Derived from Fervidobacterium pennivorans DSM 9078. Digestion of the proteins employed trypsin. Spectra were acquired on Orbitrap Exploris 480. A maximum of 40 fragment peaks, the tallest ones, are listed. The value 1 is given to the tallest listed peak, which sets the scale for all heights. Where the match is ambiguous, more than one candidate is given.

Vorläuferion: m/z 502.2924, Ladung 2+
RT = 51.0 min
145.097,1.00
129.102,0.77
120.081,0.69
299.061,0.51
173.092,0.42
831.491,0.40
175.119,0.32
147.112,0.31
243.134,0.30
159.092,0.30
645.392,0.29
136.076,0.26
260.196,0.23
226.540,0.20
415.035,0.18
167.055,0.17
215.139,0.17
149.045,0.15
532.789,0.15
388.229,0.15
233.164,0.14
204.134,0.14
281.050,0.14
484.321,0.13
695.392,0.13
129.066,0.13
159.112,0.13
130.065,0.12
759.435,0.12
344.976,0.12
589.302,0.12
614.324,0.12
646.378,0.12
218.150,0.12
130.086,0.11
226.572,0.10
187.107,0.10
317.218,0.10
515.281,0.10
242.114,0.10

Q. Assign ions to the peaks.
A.
- 147.112: y1 +K
- 204.134: y2 +G
- 317.218: y3 +L
- 645.392: y6 +TNL
- 831.491: y8 +SV
- 173.092: b2 +TA
- 129.102: y1-H2O
- 130.086: y1-NH3
- 187.107: y2-NH3
- 242.114: b3-H2O
- 145.097: a2

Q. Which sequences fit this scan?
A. TASVTNLLGK
How sure: high

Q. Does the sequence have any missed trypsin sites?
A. Missed sites: 0.

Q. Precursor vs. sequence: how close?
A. The theoretical m/z is 502.2928, which gives an error of -0.7 ppm.

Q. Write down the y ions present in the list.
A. y1, y2, y3, y6 and y8.

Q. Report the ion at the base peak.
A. Ion a2 is the peak at m/z 145.097: the first 2 residues (TA), charge 1+, minus CO.